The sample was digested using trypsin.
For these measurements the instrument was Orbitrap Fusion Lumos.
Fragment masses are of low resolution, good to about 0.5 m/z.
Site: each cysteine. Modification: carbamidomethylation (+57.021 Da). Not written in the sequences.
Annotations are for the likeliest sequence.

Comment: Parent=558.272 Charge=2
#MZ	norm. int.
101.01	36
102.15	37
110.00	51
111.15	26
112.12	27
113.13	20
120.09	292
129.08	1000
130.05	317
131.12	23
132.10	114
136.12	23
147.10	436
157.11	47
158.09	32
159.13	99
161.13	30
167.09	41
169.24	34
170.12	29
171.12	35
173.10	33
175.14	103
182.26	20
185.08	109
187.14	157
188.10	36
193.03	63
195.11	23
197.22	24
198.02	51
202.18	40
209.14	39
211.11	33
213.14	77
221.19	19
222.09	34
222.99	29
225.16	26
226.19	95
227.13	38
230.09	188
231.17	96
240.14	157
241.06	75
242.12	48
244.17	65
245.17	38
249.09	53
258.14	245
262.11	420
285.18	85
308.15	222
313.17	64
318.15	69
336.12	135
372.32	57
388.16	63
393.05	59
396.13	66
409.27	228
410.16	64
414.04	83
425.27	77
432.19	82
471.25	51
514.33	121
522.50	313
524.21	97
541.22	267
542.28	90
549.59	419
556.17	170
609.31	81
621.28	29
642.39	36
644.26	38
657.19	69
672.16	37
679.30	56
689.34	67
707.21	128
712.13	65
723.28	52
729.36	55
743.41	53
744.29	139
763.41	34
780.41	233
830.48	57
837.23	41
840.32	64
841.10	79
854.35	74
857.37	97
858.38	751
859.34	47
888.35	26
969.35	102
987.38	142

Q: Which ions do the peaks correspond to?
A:
* 147.10 = y1 +K
* 262.11 = y2 +D
* 409.27 = y3 +F
* 556.17 = y4 +F
* 744.29 = y6 +ST
* 858.38 = y7 +N
* 987.38 = y8 +E
* 258.14 = b2 +KE
* 707.21 = b6
* 854.35 = b7 +F
* 969.35 = b8 +D
* 129.08 = y1-H2O
* 244.17 = y2-H2O
* 840.32 = y7-H2O
* 240.14 = b2-H2O
* 689.34 = b6-H2O
* 101.01 = a1
* 230.09 = a2
* 679.30 = a6
* 549.59 = precursor-H2O^2
* 120.09 = imm(F)
* 410.16 = y3 iso1
* 859.34 = y7 iso1

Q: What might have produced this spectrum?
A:
  KENSTFFDK (0.99)